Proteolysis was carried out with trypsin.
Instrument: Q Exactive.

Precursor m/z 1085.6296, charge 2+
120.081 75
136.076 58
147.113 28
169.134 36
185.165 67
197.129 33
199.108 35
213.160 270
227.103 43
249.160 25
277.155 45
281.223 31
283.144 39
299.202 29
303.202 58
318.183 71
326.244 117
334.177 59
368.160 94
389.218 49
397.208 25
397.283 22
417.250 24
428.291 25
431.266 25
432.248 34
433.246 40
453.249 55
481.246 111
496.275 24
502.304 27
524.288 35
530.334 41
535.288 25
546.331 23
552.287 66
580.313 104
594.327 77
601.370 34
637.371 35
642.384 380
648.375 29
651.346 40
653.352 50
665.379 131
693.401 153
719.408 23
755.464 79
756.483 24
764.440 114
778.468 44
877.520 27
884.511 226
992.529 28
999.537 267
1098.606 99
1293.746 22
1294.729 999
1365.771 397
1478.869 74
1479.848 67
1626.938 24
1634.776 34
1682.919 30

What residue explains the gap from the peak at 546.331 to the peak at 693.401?
A residue mass of 147.068, that of phenylalanine (F), matches the observed gap of 147.070.

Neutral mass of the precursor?
It comes to 2169.245 Da, via (m/z − 1.00728) × 2.

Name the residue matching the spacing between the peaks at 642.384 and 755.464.
Observed 113.080, residue mass 113.084, matched to leucine or isoleucine (L/I).

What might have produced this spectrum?
#1 LVIYGFLAPVVNELPIEGVK (almost certain, 98%)

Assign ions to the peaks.
y1 +K at 147.113 | y3 +GV at 303.202 | y4 +E at 432.248 | y6 +PI at 642.384 | y7 +L at 755.464 | y8 +E at 884.511 | y12 at 1293.746 | b2 +LV at 213.160 | b3 +I at 326.244 | b5 +YG at 546.331 | b6 +F at 693.401 | b8 +LA at 877.520 | a2 at 185.165 | internal-GFL at 318.183 | internal-IYG at 334.177 | internal-YGF at 368.160 | internal-GFLA at 389.218 | internal-PIEG at 397.208 | internal-VIYG at 433.246 | internal-IYGF at 481.246 | internal-PIEGV at 496.275 | Imm-F at 120.081 | Imm-Y at 136.076

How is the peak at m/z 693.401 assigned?
m/z: 693.401 | Ion: b6 | Description: the first 6 residues (LVIYGF), charge 1+

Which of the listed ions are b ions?
b2, b3, b5, b6 and b8.

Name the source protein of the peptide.
Iron-sulfur cluster assembly protein SufD (sufD, O32165), residues 406 to 425.